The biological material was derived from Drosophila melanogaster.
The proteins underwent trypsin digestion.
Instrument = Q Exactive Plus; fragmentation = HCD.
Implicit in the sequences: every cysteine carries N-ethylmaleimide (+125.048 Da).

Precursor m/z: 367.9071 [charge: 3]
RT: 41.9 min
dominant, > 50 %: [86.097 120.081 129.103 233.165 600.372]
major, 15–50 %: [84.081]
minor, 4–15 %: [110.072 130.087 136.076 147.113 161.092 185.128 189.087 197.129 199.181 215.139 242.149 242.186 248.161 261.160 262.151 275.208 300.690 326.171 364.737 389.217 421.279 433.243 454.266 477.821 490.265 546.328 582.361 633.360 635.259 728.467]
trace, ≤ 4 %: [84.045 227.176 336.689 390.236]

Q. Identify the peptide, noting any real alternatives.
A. FIIKPIDKK
Reliability: 99%
Other possibilities: nothing close

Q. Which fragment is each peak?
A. 147.113 y1 +K, 275.208 y2 +K, 390.236 y3 +D, 600.372 y5 +PI, 300.690 y5(2+), 728.467 y6 +K, 364.737 y6(2+), 421.279 y7(2+) +I, 477.821 y8(2+) +I, 261.160 b2 +FI, 129.103 y1-18, 130.087 y1-17, 582.361 b5-17, 233.165 a2, 199.181 int(II-28), 227.176 int(II), 242.186 int(IK), 326.171 int(PID), 454.266 int(KPID), 84.081 immonium K-17, 86.097 immonium L/I, 120.081 immonium F

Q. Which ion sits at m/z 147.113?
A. m/z 147.113 is assigned as y1, that is, the last residue (K), charge 1+.

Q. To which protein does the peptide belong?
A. Moesin/ezrin/radixin homolog 1 (Moe, P46150), residues 256 to 264 (shared; other genes: 1).

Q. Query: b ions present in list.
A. b2.